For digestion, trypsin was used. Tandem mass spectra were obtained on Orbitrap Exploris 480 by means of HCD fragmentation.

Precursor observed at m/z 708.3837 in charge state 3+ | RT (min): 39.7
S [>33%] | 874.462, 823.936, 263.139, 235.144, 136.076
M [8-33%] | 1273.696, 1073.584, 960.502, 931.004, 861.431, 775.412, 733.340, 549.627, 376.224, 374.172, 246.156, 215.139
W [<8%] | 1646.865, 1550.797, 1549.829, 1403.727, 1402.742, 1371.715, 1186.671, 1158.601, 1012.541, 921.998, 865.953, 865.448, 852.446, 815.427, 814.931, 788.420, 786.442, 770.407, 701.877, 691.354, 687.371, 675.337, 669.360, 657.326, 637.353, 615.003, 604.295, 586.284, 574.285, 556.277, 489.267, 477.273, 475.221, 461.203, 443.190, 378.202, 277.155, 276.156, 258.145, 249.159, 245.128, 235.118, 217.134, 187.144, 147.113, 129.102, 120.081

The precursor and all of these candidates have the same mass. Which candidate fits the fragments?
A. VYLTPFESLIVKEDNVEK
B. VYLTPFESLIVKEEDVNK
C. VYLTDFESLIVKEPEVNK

Answer: A
Matched b and y fragment ions: 23 for A, 21 for B and 10 for C.

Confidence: high
Fragment annotation:
ion	m/z
F immonium	120.081
y1-H2O	129.102
Y immonium	136.076
y1	147.113
int LT-CO	187.144
int LT	215.139
a2	235.144
b2-H2O	245.128
int YL-CO	249.159
y2-H2O	258.145
b2	263.139
y2	276.156
int YL	277.155
int PFE	374.172
b3	376.224
int YLT	378.202
int PFES	461.203
int TPFE	475.221
b4	477.273
y4	489.267
int PFESL	574.285
y5-H2O	586.284
y5	604.295
y11^2	637.353
int PFESLI	687.371
y12^2	701.877
y6	733.340
y13^2	775.412
y14-H2O^2	814.931
y14-NH3^2	815.427
y14^2	823.936
y7	861.431
y15-H2O^2	865.448
b15-H2O^2	865.953
y15^2	874.462
y16-H2O^2	921.998
y16^2	931.004
y8	960.502
y17^2	1012.541
y9	1073.584
y10	1186.671
y11	1273.696
y12	1402.742
y13	1549.829
y14	1646.865